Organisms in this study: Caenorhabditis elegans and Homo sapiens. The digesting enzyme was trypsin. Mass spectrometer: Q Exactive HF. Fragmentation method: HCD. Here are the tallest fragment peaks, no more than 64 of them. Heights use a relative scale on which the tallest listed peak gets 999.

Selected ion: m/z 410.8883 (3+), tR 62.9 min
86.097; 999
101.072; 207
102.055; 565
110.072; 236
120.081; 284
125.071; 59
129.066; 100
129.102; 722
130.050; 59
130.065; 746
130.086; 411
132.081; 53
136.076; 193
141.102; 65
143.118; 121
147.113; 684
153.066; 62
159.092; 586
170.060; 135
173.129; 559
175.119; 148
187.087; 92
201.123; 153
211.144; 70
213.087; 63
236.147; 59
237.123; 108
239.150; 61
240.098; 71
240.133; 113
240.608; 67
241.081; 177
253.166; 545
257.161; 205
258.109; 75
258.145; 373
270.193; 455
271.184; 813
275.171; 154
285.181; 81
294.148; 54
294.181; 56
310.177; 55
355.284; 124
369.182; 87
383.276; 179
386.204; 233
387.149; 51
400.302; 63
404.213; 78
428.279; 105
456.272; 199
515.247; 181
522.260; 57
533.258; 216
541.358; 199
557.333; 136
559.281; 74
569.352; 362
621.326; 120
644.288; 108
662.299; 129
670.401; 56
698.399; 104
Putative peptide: IRLWEEEQK [0.50]; IRIWEEEQK [0.50]
I/L variants: identical fragment masses.
Observed mass: 1229.643 Da
Marked peaks under the best match: [(86.097, "imm. L/I"), (101.072, "imm. Q"), (102.055, "imm. E"), (129.102, "y1-H2O"), (130.086, "y1-NH3"), (147.113, "y1"), (159.092, "imm. W"), (240.098, "int. EQ-H2O"), (253.166, "b2-NH3"), (257.161, "y2-H2O"), (258.109, "int. EQ"), (258.145, "y2-NH3"), (270.193, "b2"), (275.171, "y2"), (285.181, "b4++"), (355.284, "a3"), (383.276, "b3"), (386.204, "y3-H2O"), (387.149, "int. EEQ"), (404.213, "y3"), (456.272, "int. RLW"), (515.247, "y4-H2O"), (533.258, "y4"), (541.358, "a4"), (559.281, "y8++"), (569.352, "b4"), (644.288, "y5-H2O"), (662.299, "y5"), (670.401, "a5"), (698.399, "b5")]